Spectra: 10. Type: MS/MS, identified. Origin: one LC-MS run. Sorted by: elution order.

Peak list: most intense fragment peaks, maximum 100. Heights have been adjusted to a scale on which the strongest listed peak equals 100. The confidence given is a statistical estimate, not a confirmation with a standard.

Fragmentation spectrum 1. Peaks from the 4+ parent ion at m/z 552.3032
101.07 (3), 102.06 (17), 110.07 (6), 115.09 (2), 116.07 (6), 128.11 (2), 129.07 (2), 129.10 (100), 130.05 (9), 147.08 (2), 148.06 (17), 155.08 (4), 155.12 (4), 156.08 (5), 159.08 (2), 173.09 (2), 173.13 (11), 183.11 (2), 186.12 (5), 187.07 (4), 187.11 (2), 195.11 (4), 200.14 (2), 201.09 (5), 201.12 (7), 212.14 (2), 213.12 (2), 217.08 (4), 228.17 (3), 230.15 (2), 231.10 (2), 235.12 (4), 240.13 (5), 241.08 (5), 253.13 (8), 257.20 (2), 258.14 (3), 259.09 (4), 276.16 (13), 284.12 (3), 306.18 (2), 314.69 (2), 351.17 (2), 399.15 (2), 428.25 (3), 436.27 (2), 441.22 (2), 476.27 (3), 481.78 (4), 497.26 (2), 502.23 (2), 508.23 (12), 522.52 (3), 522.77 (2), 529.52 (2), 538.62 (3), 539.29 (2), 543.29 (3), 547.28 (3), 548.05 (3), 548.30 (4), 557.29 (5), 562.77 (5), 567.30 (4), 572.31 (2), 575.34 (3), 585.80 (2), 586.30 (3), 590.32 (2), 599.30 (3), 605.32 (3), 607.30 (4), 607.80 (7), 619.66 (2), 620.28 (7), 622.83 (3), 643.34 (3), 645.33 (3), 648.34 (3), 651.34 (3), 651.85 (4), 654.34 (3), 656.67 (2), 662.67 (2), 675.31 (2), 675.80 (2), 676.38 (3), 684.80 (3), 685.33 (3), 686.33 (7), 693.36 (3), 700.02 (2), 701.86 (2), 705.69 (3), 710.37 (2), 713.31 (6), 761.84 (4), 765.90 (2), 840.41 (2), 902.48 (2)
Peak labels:
immonium E: 102.06
b_2^2+: 129.10
y_1-H2O: 130.05
y_1: 148.06
b_2: 257.20
y_2-H2O: 258.14
y_2: 276.16
b_6-NH3^2+: 306.18
b_6^2+: 314.69
y_4: 476.27
y_9^2+: 481.78
y_10^2+: 539.29
precursor-NH3^4+: 548.05
precursor-NH3^4+ isotope: 548.30
y_5: 575.34
b_12^2+: 622.83
y_12-H2O^2+: 645.33
y_12^2+: 654.34
y_6: 676.38
y_20^3+: 693.36
b_14^2+: 701.86
b_15^2+: 765.90
y_18-NH3^2+: 902.48
Proposed peptide: KKEGGKATVETDTGKTVTVKE
Conf.: 0.99

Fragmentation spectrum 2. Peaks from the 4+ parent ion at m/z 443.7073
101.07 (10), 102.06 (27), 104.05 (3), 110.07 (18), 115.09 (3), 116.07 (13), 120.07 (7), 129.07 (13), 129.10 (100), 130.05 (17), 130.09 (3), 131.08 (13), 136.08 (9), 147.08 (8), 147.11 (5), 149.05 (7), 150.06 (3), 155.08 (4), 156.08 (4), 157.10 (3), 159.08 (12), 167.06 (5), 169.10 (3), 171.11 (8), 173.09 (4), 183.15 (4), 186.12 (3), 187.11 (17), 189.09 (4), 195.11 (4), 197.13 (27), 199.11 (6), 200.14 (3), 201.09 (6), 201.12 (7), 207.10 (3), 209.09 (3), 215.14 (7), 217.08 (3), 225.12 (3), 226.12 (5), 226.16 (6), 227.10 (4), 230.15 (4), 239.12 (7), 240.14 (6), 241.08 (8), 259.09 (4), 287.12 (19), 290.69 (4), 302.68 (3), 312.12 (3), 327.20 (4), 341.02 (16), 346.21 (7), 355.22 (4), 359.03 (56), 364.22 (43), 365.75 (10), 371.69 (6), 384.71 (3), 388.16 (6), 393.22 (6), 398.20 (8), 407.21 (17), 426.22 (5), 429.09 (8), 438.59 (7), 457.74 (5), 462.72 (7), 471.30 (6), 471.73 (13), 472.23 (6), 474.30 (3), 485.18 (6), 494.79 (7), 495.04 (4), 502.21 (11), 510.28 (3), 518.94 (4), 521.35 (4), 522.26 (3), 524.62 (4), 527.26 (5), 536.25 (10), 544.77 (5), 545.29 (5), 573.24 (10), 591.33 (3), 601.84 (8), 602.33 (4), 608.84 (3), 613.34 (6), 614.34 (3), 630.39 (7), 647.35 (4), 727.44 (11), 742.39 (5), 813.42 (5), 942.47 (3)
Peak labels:
immonium Q: 101.07
immonium E: 102.06
immonium M: 104.05
immonium H: 110.07
y_1: 150.06
y_2: 287.12
b_6^2+: 371.69
y_3: 388.16
b_7-H2O^2+: 398.20
b_7^2+: 407.21
b_8-H2O^2+: 462.72
b_8^2+: 471.73
y_4-NH3: 485.18
y_4: 502.21
b_9-H2O^2+: 527.26
b_9^2+: 536.25
y_5: 573.24
b_5: 613.34
b_6: 742.39
b_7: 813.42
b_8: 942.47
Proposed peptide: KRQAEEAEEQANTHM
Conf.: 0.99

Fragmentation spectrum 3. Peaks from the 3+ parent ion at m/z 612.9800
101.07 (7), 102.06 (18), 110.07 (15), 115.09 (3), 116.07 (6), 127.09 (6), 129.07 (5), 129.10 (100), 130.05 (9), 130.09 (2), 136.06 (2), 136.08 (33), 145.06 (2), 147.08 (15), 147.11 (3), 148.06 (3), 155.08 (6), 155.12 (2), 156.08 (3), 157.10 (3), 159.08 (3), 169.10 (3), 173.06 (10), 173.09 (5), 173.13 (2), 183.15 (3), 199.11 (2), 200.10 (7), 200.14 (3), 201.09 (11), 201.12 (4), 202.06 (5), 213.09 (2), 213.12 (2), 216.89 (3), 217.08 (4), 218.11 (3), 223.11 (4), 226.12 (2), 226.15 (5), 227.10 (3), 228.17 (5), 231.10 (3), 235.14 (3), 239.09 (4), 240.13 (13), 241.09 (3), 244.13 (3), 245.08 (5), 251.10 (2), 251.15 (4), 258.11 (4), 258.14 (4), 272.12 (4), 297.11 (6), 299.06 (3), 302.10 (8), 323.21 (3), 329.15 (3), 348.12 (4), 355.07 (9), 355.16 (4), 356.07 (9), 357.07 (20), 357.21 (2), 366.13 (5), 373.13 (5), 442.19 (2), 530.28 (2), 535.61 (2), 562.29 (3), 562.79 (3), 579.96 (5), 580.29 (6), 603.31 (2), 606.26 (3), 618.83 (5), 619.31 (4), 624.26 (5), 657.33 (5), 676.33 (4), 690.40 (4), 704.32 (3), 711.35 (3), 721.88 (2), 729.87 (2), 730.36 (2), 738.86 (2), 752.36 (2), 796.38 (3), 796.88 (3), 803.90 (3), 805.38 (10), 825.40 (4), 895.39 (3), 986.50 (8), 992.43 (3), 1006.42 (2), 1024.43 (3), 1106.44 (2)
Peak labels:
immonium E: 102.06
immonium H: 110.07
immonium Y: 136.08
b_2: 228.17
y_2: 297.11
b_3: 357.21
y_9^2+: 562.29
y_9^2+ isotope: 562.79
y_14^3+: 579.96
y_10^2+: 618.83
y_5: 619.31
y_11^2+: 676.33
y_13-H2O^2+: 796.38
y_13-NH3^2+: 796.88
y_13^2+: 805.38
y_8: 986.50
Proposed peptide: VKEEDIHPRNPPKYD
Conf.: 0.99

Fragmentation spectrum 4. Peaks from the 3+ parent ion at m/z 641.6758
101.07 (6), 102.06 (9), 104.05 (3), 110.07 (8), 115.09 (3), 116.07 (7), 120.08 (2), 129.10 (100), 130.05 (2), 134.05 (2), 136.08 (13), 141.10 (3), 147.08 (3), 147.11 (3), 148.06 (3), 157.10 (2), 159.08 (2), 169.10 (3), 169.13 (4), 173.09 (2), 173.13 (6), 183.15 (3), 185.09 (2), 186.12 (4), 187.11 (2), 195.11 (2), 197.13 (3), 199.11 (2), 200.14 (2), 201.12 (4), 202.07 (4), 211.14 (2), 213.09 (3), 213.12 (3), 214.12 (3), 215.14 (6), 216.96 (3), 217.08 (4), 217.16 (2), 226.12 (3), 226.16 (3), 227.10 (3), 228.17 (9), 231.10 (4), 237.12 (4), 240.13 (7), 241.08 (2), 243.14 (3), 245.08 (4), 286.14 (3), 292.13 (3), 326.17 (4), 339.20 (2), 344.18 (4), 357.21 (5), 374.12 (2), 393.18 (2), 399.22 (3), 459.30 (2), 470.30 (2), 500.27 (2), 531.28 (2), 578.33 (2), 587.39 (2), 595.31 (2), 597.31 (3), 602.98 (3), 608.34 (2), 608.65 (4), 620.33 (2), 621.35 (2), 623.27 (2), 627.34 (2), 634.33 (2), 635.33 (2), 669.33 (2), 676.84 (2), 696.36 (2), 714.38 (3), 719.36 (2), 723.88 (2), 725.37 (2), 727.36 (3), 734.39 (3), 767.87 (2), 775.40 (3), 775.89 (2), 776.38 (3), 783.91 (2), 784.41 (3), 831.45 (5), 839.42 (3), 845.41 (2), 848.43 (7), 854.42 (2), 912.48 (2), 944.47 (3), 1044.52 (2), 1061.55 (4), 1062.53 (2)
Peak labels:
immonium Q: 101.07
immonium E: 102.06
immonium Y: 136.08
b_2-NH3: 211.14
y_2: 217.16
b_2: 228.17
b_3-H2O: 339.20
b_3: 357.21
y_4: 459.30
b_4: 470.30
y_9^2+: 531.28
y_5: 587.39
y_10^2+: 595.31
y_15^3+: 608.65
y_11^2+: 676.84
y_12^2+: 727.36
y_13-NH3^2+: 775.40
y_13^2+: 783.91
y_13^2+ isotope: 784.41
y_7: 831.45
y_14-H2O^2+: 839.42
b_14-NH3^2+: 845.41
y_14^2+: 848.43
y_15^2+: 912.48
y_9-NH3: 1044.52
y_9: 1061.55
Proposed peptide: VKELTYQTEEDKKNVV
Conf.: 0.99

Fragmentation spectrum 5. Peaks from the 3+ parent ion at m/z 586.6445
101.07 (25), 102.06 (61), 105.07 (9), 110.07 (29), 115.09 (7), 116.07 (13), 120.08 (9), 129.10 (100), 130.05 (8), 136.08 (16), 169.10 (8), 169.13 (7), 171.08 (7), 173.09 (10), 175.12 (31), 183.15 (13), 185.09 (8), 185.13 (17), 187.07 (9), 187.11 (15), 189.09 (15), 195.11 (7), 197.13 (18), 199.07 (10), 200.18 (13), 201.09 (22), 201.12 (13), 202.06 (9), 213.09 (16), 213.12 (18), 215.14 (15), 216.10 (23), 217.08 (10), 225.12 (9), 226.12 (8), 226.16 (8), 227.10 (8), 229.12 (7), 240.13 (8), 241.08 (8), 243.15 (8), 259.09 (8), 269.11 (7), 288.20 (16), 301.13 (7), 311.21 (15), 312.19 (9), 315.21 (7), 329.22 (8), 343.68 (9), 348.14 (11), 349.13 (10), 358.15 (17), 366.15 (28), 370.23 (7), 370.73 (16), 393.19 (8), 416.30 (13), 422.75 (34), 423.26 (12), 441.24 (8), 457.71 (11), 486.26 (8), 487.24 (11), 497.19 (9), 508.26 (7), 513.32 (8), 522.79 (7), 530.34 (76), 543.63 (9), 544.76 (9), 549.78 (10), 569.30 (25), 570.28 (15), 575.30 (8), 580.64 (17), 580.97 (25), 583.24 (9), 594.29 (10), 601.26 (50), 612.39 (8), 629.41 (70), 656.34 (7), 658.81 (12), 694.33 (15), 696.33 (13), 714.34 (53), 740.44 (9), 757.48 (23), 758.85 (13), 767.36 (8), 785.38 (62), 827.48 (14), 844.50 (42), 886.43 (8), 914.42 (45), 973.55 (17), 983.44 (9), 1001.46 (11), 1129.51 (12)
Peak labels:
immonium Q: 101.07
a_1: 102.06
int AE-CO: 173.09
y_1: 175.12
int IA: 185.13
int AD: 187.07
int ES-CO: 189.09
int ES-H2O: 199.07
int AE: 201.09
int DI-CO: 201.12
int SQ: 216.10
int ES: 217.08
int DI: 229.12
b_2-H2O: 241.08
b_2: 259.09
y_2: 288.20
b_5^2+: 301.13
y_5^2+: 315.21
y_6-NH3^2+: 370.73
b_7^2+: 393.19
y_3: 416.30
y_7^2+: 422.75
b_8^2+: 457.71
y_9^2+: 522.79
y_4: 530.34
y_14^3+: 543.63
precursor-H2O^3+: 580.64
precursor-NH3^3+: 580.97
b_5: 601.26
y_5-NH3: 612.39
y_5: 629.41
b_6-H2O: 696.33
b_6: 714.34
y_6-NH3: 740.44
b_7-H2O: 767.36
b_7: 785.38
y_7-NH3: 827.48
y_7: 844.50
a_8: 886.43
b_8: 914.42
y_8: 973.55
b_9-H2O: 983.44
b_9: 1001.46
b_10: 1129.51
Proposed peptide: EERADIAESQVNKLR
Conf.: 0.99

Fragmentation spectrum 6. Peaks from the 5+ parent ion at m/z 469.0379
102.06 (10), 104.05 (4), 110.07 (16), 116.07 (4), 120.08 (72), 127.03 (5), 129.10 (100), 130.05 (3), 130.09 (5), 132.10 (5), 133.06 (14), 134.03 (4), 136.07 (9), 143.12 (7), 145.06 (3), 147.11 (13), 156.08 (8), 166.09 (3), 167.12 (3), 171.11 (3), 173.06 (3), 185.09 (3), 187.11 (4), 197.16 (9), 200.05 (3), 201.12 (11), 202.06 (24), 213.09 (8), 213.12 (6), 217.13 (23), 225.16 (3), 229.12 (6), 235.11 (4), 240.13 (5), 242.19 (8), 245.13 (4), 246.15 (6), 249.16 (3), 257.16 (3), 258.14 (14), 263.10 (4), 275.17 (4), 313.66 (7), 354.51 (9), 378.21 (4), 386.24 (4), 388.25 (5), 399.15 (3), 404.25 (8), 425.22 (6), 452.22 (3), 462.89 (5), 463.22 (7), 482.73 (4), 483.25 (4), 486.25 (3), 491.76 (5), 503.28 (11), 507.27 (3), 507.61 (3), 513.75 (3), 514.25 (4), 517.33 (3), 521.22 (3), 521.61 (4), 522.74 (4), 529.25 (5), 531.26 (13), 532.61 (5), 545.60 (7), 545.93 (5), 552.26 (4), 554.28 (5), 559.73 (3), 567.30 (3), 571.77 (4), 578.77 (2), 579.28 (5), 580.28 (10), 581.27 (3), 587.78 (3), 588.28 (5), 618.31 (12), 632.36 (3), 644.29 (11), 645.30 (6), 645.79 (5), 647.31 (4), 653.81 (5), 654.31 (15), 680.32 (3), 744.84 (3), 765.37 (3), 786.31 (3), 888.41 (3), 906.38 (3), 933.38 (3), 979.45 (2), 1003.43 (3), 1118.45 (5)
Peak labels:
immonium E: 102.06
immonium H: 110.07
immonium F: 120.08
immonium Y: 136.07
y_1: 156.08
b_2-NH3: 225.16
b_2: 242.19
y_9^3+: 354.51
y_7^2+: 425.22
y_8^2+: 482.73
int KVEE: 486.25
y_4: 521.22
y_9-NH3^2+: 522.74
y_9^2+: 531.26
b_9^2+: 567.30
Proposed peptide: KLNYKVEEEFPDLSKHNNH
Conf.: 0.90

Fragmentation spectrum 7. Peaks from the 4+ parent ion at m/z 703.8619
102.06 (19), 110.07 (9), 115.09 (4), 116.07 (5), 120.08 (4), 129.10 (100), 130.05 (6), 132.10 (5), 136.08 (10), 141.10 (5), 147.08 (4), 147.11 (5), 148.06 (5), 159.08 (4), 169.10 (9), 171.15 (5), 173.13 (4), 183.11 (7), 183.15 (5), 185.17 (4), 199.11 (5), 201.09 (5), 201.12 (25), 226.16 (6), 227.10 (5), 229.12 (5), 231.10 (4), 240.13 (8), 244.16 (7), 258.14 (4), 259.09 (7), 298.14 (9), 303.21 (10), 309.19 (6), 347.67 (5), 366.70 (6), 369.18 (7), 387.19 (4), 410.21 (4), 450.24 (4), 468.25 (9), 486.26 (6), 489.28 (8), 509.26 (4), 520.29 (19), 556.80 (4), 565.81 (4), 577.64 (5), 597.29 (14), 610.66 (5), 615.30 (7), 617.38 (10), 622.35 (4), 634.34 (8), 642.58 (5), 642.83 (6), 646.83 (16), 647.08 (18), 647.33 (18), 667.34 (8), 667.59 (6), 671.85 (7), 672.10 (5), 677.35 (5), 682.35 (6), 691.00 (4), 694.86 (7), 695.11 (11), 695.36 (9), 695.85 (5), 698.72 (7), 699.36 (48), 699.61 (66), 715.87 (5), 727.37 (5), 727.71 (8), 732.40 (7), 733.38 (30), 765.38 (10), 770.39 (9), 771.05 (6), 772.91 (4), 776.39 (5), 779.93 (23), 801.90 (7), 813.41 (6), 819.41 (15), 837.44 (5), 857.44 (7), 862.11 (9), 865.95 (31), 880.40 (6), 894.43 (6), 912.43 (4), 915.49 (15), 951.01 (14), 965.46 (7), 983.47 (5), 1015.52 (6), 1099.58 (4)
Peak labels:
a_1: 102.06
y_1-H2O: 129.10
int PA-CO: 141.10
y_1: 147.11
int PA: 169.10
int EP-CO: 199.11
int AE: 201.09
a_2: 201.12
int EP: 227.10
b_2: 229.12
int EE-CO: 231.10
int KE-H2O: 240.13
int KE: 258.14
int EE: 259.09
int EPA: 298.14
y_2: 303.21
y_5^2+: 309.19
b_6-H2O^2+: 347.67
y_6^2+: 366.70
int PAEA: 369.18
int KEE: 387.19
b_4-H2O: 468.25
b_4: 486.26
y_4: 489.28
y_12^3+: 520.29
y_14^3+: 577.64
b_5-H2O: 597.29
y_15^3+: 610.66
b_5: 615.30
y_5: 617.38
y_16^3+: 634.34
y_22^4+: 646.83
y_22^4+ isotope: 647.08
y_22^4+ 2nd isotope: 647.33
y_17^3+: 677.35
precursor-H2O^4+: 699.36
precursor-NH3^4+: 699.61
y_6: 732.40
y_19^3+: 733.38
b_7-H2O: 765.38
y_20^3+: 776.39
y_12^2+: 779.93
y_21^3+: 819.41
y_13^2+: 837.44
y_14-NH3^2+: 857.44
y_22^3+: 862.11
y_14^2+: 865.95
b_8-H2O: 894.43
b_8: 912.43
y_15^2+: 915.49
y_16^2+: 951.01
b_9-H2O: 965.46
b_9: 983.47
y_17^2+: 1015.52
y_19^2+: 1099.58
Proposed peptide: EVKEEPAEAVGDWRKNIEDKADRK
Conf.: 0.99

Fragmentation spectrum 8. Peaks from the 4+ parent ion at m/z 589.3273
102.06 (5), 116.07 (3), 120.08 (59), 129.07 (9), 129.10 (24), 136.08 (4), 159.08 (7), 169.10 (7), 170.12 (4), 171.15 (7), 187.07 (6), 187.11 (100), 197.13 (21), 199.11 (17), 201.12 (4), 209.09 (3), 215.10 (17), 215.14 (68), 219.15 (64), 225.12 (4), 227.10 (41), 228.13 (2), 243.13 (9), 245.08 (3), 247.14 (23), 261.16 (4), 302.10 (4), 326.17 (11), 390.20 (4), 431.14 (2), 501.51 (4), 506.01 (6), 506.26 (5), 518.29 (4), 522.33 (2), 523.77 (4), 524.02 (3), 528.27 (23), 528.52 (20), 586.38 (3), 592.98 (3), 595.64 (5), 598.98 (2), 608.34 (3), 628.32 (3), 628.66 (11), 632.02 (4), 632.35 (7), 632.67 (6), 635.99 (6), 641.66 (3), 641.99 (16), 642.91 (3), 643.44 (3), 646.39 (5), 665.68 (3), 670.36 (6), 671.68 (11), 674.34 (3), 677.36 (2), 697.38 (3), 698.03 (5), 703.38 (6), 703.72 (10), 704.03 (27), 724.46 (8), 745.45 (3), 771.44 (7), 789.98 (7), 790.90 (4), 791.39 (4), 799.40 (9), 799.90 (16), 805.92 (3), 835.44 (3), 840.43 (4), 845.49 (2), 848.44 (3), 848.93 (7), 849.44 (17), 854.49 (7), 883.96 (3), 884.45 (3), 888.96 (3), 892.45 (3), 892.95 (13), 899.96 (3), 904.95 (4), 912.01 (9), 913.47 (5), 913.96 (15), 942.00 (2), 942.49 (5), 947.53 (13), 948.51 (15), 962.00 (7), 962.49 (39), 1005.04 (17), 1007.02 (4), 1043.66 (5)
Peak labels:
immonium E: 102.06
immonium F: 120.08
y_1-H2O: 129.10
immonium Y: 136.08
y_2-NH3: 187.11
a_2: 219.15
b_2: 247.14
y_3: 261.16
int DAD: 302.10
y_4: 390.20
int DADE: 431.14
y_5: 518.29
y_10^2+: 522.33
y_11^2+: 586.38
y_16^3+: 608.34
y_17^3+: 632.02
y_17^3+ isotope: 632.35
y_6: 646.39
y_18^3+: 670.36
y_19^3+: 703.38
y_19^3+ isotope: 703.72
y_13^2+: 724.46
y_7: 745.45
y_14^2+: 789.98
y_15-H2O^2+: 845.49
y_15^2+: 854.49
y_16^2+: 912.01
y_17^2+: 947.53
y_18^2+: 1005.04
y_10: 1043.66
Proposed peptide: FVVDADEMYLKGKLVKKEGGK
Conf.: 0.99

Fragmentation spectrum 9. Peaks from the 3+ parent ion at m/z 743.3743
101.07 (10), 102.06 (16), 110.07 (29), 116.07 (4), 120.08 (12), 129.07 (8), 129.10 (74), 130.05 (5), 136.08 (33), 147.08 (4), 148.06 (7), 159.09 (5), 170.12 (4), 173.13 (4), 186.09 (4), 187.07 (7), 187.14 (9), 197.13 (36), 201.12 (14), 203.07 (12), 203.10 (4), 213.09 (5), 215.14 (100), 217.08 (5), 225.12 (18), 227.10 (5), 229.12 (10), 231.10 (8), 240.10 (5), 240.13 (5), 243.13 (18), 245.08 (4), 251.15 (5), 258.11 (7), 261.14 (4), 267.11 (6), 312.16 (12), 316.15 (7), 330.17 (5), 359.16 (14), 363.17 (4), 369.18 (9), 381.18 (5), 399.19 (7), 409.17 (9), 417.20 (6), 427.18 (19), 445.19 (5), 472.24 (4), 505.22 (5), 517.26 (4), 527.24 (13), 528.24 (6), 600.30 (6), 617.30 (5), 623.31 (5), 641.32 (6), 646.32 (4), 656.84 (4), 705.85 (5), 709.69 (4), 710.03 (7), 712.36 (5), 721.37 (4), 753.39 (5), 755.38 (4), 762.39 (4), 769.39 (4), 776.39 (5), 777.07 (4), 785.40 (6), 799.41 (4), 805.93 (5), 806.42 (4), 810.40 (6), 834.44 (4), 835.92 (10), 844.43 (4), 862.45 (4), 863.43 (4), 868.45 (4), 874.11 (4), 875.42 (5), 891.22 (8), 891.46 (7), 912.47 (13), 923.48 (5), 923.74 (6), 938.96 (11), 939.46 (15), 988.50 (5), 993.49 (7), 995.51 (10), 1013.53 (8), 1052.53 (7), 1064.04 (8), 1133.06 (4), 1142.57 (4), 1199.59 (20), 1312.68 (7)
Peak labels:
immonium Q: 101.07
a_1: 102.06
immonium H: 110.07
y_1-H2O: 130.05
y_1: 148.06
a_2: 215.14
b_2-H2O: 225.12
b_2: 243.13
y_2: 261.14
b_3-H2O: 312.16
int ISD: 316.15
b_3: 330.17
int TEQ: 359.16
a_4: 417.20
b_4-H2O: 427.18
b_4: 445.19
int LTEQ: 472.24
y_4: 527.24
y_11^2+: 600.30
b_6-H2O: 641.32
y_12^2+: 656.84
y_13-NH3^2+: 712.36
y_14-H2O^2+: 776.39
y_14^2+: 785.40
y_15^2+: 835.92
y_8: 912.47
y_18^2+: 993.49
y_9-H2O: 995.51
y_9: 1013.53
y_10: 1142.57
y_11: 1199.59
y_12: 1312.68
Proposed peptide: EISDLTEQIGETGKSIHELE
Conf.: 0.99

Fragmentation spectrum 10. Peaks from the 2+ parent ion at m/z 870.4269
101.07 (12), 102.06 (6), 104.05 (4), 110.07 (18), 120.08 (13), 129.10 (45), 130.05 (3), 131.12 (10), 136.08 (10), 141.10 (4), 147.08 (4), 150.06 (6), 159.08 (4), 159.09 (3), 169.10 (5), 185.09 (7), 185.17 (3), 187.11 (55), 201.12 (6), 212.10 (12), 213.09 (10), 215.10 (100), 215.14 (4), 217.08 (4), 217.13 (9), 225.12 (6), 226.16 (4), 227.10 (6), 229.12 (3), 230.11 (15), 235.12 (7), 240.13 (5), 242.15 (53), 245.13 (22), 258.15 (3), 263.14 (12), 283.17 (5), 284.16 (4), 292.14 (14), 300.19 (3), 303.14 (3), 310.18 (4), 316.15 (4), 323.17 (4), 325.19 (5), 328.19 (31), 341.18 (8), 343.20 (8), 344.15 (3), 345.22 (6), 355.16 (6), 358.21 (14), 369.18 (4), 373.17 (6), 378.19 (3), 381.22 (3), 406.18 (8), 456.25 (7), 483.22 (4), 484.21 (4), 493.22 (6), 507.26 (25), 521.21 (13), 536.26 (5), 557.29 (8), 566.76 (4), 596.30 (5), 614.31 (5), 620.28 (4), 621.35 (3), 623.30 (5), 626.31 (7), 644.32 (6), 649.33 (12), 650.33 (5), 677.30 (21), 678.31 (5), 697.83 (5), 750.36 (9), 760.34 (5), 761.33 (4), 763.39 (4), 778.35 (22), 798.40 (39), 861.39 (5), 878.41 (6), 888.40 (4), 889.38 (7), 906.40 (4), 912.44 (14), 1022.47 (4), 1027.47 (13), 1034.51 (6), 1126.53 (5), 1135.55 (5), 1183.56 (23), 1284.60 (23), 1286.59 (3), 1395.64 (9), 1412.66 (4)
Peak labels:
immonium Q: 101.07
immonium M: 104.05
immonium H: 110.07
immonium F: 120.08
y_1: 150.06
int TG: 159.08
a_2: 187.11
int NP: 212.10
b_2: 215.10
int PF-CO: 217.13
int QT: 230.11
int HP: 235.12
int TGV-H2O: 240.13
int IQ: 242.15
int PF: 245.13
int TGV: 258.15
y_2: 263.14
int PGH: 292.14
a_3: 300.19
b_3-H2O: 310.18
int IQT-H2O: 325.19
b_3: 328.19
int IQT: 343.20
int PFI: 358.21
int TGVD: 373.17
int NPGH: 406.18
b_4: 456.25
y_4: 507.26
int PGHPF: 536.26
b_5: 557.29
b_6-H2O: 596.30
y_5: 644.32
y_13-H2O^2+: 697.83
y_7: 798.40
y_8: 912.44
b_10-NH3: 1022.47
y_9: 1027.47
y_10: 1126.53
y_11: 1183.56
y_12: 1284.60
y_13-NH3: 1395.64
y_13: 1412.66
Proposed peptide: DVIQTGVDNPGHPFIM
Conf.: 0.99

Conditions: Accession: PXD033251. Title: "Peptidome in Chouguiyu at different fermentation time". The sample was sourced from Siniperca chuatsi. The sample: material: fermented fish (Chouguiyu); treatment: spontaneous fermentation; time: 8 days fermentation; extract: peptide extract (0.01 M HCl, ethanol deproteinised). No protease step here; the peptides were measured undigested. Fragmentation: HCD; instrument: Q Exactive HF.